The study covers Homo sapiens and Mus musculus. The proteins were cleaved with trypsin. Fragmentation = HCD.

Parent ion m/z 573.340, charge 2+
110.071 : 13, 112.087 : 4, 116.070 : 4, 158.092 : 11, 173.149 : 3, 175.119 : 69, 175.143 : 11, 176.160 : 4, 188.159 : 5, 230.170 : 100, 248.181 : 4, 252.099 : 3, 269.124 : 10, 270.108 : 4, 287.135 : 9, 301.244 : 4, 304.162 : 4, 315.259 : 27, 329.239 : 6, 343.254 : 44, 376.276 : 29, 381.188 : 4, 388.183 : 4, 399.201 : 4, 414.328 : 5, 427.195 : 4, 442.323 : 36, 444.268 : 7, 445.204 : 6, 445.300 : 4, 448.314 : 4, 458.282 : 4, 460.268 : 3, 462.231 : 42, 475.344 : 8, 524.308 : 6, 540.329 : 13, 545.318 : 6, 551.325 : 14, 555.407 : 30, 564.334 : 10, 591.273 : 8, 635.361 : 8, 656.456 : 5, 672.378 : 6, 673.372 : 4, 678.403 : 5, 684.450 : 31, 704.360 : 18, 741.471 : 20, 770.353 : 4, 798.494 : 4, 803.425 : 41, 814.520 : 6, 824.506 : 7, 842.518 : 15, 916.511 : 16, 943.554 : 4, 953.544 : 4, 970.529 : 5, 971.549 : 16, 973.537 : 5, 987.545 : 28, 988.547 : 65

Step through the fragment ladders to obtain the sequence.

From precursor m/z 573.340 and charge 2+, the neutral mass comes to 1144.665 Da.

Series: y; read from: C-terminus; start: water plus a proton (19.018):
y1 175.119: +156.101 = R
y2 304.162: +129.043 = E
y4 462.231: +158.069 = a gap consistent with A + S, or G + T
y5 591.273: +129.042 = E
y6 704.360: +113.087 = L/I
y7 803.425: +99.065 = V
Going from the last y ion to the whole peptide (MH+): 342.25 = L/I with the terminal +229.16

b fragments, read from the N-terminus, starting with one proton (1.007):
b1 343.254: +342.247 = L/I with the terminal +229.16
b2 442.323: +99.069 = V
b3 555.407: +113.084 = L/I
b4 684.450: +129.043 = E
b5 741.471: +57.021 = G
b6 842.518: +101.047 = T
Subtract the last b ion from the whole peptide (MH+, less water): 285.14 = a gap consistent with E + R, or V + W

The peptide that matches is [TMT6plex]-IVLEGTER, with a calculated mass of 1144.665 Da. Caveat: nothing in these steps tells L from I.

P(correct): 99%
Fragment matches: 112.087 -> imm(R-NH3) | 158.092 -> y1-NH3 | 175.119 -> y1 | 230.170 -> intact tag | 287.135 -> y2-NH3 | 304.162 -> y2 | 315.259 -> a1 | 343.254 -> b1 | 388.183 -> y3-NH3 | 414.328 -> a2 | 442.323 -> b2 | 445.204 -> y4-NH3 | 462.231 -> y4 | 555.407 -> b3 | 564.334 -> precursor-H2O^2+ | 591.273 -> y5 | 656.456 -> a4 | 684.450 -> b4 | 704.360 -> y6 | 741.471 -> b5 | 803.425 -> y7 | 814.520 -> a6 | 824.506 -> b6-H2O | 842.518 -> b6 | 953.544 -> b7-H2O